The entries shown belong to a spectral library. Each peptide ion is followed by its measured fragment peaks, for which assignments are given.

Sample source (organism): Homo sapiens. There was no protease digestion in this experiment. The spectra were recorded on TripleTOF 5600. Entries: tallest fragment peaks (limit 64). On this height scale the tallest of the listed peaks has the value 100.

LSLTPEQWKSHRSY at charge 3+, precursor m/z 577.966
110.074 10 imm. H
129.107 7
136.079 6
173.131 30 a2+
187.141 6 int LT-CO
199.111 11 int TP
201.127 24 b2+
215.137 12 int LT
225.101 8 int SH
227.104 14 int PE
284.162 6
296.201 9 b3-H2O+
310.141 6
355.161 17 int PEQ
415.254 8 b4+
425.215 10 y3+
425.227 6
562.264 8
562.277 6 y4+
649.284 9
649.295 15
649.305 23 y5+
649.316 27
649.339 6
659.812 8
709.824 6
766.878 5
777.391 15
777.400 11 y6+
777.408 8
777.416 14
963.455 5
963.468 12
963.477 10 y7+
963.490 17
963.505 6
1091.524 7
1091.544 14 y8+
1091.560 6
1091.572 5
1154.544 6
1220.589 11 y9+
1317.598 7
1317.611 5
1317.627 100 y10+
1317.643 6
1317.652 7
1317.667 10
1418.685 36 y11+
1418.697 16
1513.776 7 y12-H2O+
1516.644 5
1531.765 34 y12+
1531.790 27
1618.773 23
1618.791 14 y13+
1618.809 30
1618.849 18
1618.871 7
1713.859 10
1713.912 8
1730.810 6
1731.880 38 parent+
1731.937 14
How sure: 99%

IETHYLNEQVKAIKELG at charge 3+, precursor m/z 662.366
100.114 15
102.059 6
110.073 25 imm. H
120.081 7
129.105 35
136.078 9 imm. Y
159.089 6
173.093 5
189.122 6 y2+
199.164 5
211.120 5
215.136 19 a2+
240.130 6
243.135 19 b2+
273.139 5
313.222 5 int KAI
350.153 4
372.146 4
372.160 4 int NEQ
389.162 4
389.223 4
391.197 4 int YLN
402.175 7 int THY
402.191 6
446.266 6 y4+
453.242 7 a4+
477.219 9
481.244 9 b4+
481.255 4
601.258 5
616.290 4
616.304 5
630.368 5
630.389 6 y6+
644.299 9 b5+
644.313 7
644.327 5
656.359 8 parent-H2O+++
713.876 5 b12++
758.348 5
758.501 5
871.438 6 b7+
886.392 6
1000.456 5
1000.465 6
1000.481 7 b8+
1000.511 6
1017.503 7
1029.508 5
1095.579 4
1128.516 4 b9+
1231.636 5
1323.796 4 y12-H2O+
1504.830 5 y13+
1504.866 7
1667.930 6 b14+
1741.815 6
1741.888 9
1742.954 6 y15+
1841.436 5
1983.934 9
1984.067 100
1984.112 41
1984.157 13
How sure: 99%

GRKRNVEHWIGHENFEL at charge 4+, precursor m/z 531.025
102.056 14 imm. E
110.073 45 imm. H
120.081 29 imm. F
120.088 10
129.102 13
132.102 24 y1+
159.091 18 imm. W
167.099 10
195.088 10
197.127 8
243.132 29 y2-H2O+
267.107 8
271.142 6
277.112 5
317.185 5
324.138 7
333.169 4
342.224 6 b3+
491.504 8
621.327 11
664.013 18 b16+++
735.882 8 b12++
736.405 11
795.474 5
800.421 5 b13++
800.459 6
823.451 5 b7-NH3+
823.473 5
840.483 18 b7+
840.489 10
932.512 10
949.534 23 a8+
960.507 12 b8-NH3+
977.536 22 b8+
977.545 31
977.563 11
1135.631 25 a9+
1163.607 22 b9+
1276.706 20 b10+
1276.721 19
1333.680 18
1333.698 41
1333.741 26 b11+
1333.761 10
1442.783 34 a12+
1470.779 22 b12+
1470.807 9
1599.862 31 b13+
1653.766 5
1685.912 6
1713.836 6
1713.857 86
1713.873 25 b14+
1713.900 45
1713.939 22
1831.931 23
1832.976 30
1860.931 33 b15+
1988.986 26
1989.963 59 b16+
1989.997 100
2120.067 72
2121.108 44
2652.061 18
How sure: 99%

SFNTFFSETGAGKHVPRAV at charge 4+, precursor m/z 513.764
110.072 12 imm. H
120.081 98 imm. F
129.102 21
162.092 9
171.077 5
186.123 11 int GK
188.101 9
198.086 14
203.104 6
205.102 6
207.112 100 a2+
209.139 9 int HV-CO
217.081 8 int SE
217.097 11 b2-H2O+
221.129 15
231.124 49
235.108 18 b2+
237.133 22 int HV
254.161 12 int PR
262.118 6 int FN
267.147 9
317.155 8
318.144 8
328.198 8 y3-NH3+
337.156 7
343.207 11
345.154 8 int FNT-H2O
363.167 7 int FNT
425.252 13 y4-NH3+
431.187 16
442.276 96 y4+
450.197 11 b4+
541.324 8
541.339 23 y5+
541.353 29
579.247 9
579.261 8 b5-H2O+
606.981 6
678.377 12
678.402 42 y6+
678.416 28
678.430 10
750.363 6
863.511 8
863.526 11 y8+
934.550 9 y9+
991.574 19 y10+
991.592 20
991.606 7
1092.617 27 y11+
1092.654 17
1221.664 11 y12+
1221.692 7
1308.703 38 y13+
1308.747 6
1437.754 8 y14-H2O+
1455.750 8
1455.759 13
1455.769 22 y14+
1540.013 6
1602.838 17 y15+
1602.879 10
1800.915 10 y17-NH3+
2052.035 12 parent+
How sure: 99%

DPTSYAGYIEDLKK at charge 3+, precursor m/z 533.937
129.103 47 y1-H2O+
136.076 100 imm. Y
147.116 10 y1+
185.090 33 a2+
201.123 10
213.088 20 b2+
223.106 35
235.107 11
242.182 11
251.096 9
251.108 12
275.210 15 y2+
296.117 10
296.125 12 b3-H2O+
314.136 9 b3+
334.142 11
358.162 13 int IED
358.172 9
383.152 10 b4-H2O+
388.285 15 y3+
388.300 10
503.308 12
503.319 15 y4+
503.329 23
614.347 10 y5-H2O+
632.354 33 y5+
632.373 50
632.383 14
632.397 11
644.330 12
692.296 15 b7+
692.317 10
745.428 17
745.437 15
745.446 27 y6+
745.458 19
745.470 17
745.481 11
855.358 14 b8+
866.512 9
965.513 11
965.521 21
965.533 28 y8+
965.546 25
965.563 12
1036.554 15
1036.562 19 y9+
1036.576 20
1036.585 17
1036.600 12
1199.625 13
1199.635 24 y10+
1286.620 14
1286.671 35 y11+
1369.743 11
1387.689 14
1387.717 30 y12+
1387.739 24
1484.745 13 y13+
1484.783 16
1581.753 24
1581.815 17
1599.776 96
1599.812 82 parent+
How sure: 99%

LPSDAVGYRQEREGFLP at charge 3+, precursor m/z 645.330
110.071 14
116.069 14 y1+
116.075 8
120.081 13 imm. F
129.102 12
136.075 9 imm. Y
157.094 8
183.152 6 a2+
185.093 6
203.064 9
226.150 6
274.104 5 int SDA
300.115 7 int PSD
300.130 8
371.155 8 int PSDA
607.633 13 y16+++
626.318 5
705.321 5
705.342 6
761.410 13 y13++
802.359 11
802.382 9
839.418 7
853.416 7 b15++
862.897 7
862.914 6
862.940 15
862.951 10
909.969 6 b16++
911.441 7
933.499 6
1078.523 5
1090.548 5
1106.504 5
1191.600 6
1289.721 6
1334.685 6 y11-NH3+
1351.690 7 y11+
1352.663 5
1450.693 8
1450.747 12 y12+
1521.747 12
1521.769 23
1521.787 28 y13+
1521.850 6
1592.730 9
1607.766 11
1636.794 13
1636.814 12 y14+
1636.835 15
1705.800 13
1705.840 8 b15+
1705.858 19
1723.793 28
1723.818 28
1723.836 100 y15+
1723.858 74
1819.851 12
1820.877 43
1820.907 96 y16+
1820.940 38
1932.949 50
1933.001 32
1933.928 11
How sure: 99%